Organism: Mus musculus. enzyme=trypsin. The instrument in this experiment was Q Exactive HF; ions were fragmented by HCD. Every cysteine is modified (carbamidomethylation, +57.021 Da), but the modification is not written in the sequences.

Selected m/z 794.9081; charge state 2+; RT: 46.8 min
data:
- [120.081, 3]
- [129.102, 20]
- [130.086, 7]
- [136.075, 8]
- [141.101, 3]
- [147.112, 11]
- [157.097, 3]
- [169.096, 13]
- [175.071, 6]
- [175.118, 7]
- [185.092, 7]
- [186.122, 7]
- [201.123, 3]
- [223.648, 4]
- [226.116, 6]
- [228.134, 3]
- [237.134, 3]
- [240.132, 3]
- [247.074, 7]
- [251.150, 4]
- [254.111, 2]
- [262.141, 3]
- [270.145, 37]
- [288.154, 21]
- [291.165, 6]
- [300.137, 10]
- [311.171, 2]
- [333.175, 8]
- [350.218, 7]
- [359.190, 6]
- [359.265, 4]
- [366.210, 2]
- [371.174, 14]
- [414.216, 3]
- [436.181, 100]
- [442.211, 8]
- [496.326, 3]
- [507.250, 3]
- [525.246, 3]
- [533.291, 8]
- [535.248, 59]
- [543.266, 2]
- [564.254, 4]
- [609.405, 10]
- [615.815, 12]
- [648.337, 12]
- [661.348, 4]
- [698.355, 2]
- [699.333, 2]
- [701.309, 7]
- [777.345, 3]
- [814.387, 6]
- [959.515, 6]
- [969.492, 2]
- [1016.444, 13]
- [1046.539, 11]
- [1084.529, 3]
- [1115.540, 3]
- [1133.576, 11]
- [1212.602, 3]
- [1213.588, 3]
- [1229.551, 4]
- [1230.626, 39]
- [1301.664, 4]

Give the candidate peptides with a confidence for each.
SSIAPSSGQLQSIADK
Conf.: confident, 99%

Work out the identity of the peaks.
{"129.102": "y1-H2O", "130.086": "y1-NH3", "147.112": "y1", "175.071": "b2", "262.141": "y2", "270.145": "b3-H2O", "288.154": "b3", "333.175": "y3", "359.190": "b4", "533.291": "y5", "615.815": "y12^2", "661.348": "y6", "959.515": "y9", "1046.539": "y10", "1133.576": "y11", "1212.602": "y12-H2O", "1213.588": "y12-NH3", "1230.626": "y12", "1301.664": "y13"}

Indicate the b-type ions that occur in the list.
b2, b3 and b4.

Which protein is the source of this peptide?
Kinesin-like protein KIF27 (Kif27, Q7M6Z4), residues 1307 to 1322.

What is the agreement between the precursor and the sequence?
The error is -5.5 ppm, given a calculated m/z of 794.9125.

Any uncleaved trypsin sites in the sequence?
The peptide contains none.